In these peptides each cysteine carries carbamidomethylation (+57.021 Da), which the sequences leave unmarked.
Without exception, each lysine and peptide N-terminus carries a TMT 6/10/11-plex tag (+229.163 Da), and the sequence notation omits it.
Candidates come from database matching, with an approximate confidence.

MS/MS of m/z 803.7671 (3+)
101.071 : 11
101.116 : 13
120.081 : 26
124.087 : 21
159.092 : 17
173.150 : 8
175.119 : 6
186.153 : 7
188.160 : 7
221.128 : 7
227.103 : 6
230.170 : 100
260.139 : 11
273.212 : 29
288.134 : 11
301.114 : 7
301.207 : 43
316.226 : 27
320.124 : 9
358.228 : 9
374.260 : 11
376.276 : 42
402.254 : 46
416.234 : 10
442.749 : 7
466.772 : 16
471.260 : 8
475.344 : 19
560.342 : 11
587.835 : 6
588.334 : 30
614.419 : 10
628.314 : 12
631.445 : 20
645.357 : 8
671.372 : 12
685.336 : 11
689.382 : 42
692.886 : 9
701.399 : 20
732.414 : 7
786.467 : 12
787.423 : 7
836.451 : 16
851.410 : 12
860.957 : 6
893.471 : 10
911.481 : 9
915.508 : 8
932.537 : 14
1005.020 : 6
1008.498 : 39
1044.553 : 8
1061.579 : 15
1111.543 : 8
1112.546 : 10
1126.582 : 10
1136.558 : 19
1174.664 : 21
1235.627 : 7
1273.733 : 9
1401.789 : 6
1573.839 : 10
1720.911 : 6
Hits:
#1 ATWTFGDQVLEEGDRVK, 0.99
Mods: only the fixed ones
Theoretical neutral mass: 2408.2742 Da
Mass error: +2.2 ppm
From protein: Titin (Ttn, A2ASS6)
Protein positions: 15215-15231
Precursor neutral mass: 2408.279 Da
Order not fixed by the main ion series: E12-D14
Fragment annotation: 101.071: Q immonium, 120.081: F immonium, 159.092: W immonium, 230.170: cleaved tag, 260.139: internal TW-CO, 273.212: a1, 288.134: internal TW, 301.114: internal GDQ, 301.207: b1, 316.226: y3^2+, 320.124: internal FGD, 374.260: a2, 376.276: y1, 402.254: b2, 466.772: y6^2+, 475.344: y2, 560.342: a3, 587.835: y8^2+, 588.334: b3, 614.419: y3-NH3, 631.445: y3, 671.372: b4-H2O, 689.382: b4, 692.886: y10-NH3^2+, 701.399: y10^2+, 786.467: y5-NH3, 787.423: y12^2+, 836.451: b5, 860.957: y13^2+, 893.471: b6, 911.481: y14^2+, 915.508: y6-NH3, 932.537: y6, 1008.498: b7, 1044.553: y7-NH3, 1061.579: y7, 1136.558: b8, 1174.664: y8, 1235.627: b9, 1273.733: y9, 1401.789: y10, 1573.839: y12, 1720.911: y13

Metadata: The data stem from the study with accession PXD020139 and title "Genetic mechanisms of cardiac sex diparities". Material from Mus musculus was analysed. The study examines sex differences in mouse heart proteomes across the genetically diverse Collaborative Cross founder strains, in four core genotypes mice separating hormonal from chromosomal effects, and in embryonic day 9.5 hearts. Adult hearts were quantified with TMT 10-plex sets mixing sexes and strains or genotypes; embryonic hearts were analysed label-free. Experimental condition: material: heart; mixed conditions: sexes and strains or genotypes in one TMT set; fraction: 3. Peptides were produced with trypsin as the protease. Tandem mass spectra were obtained on Q Exactive HF by means of HCD fragmentation.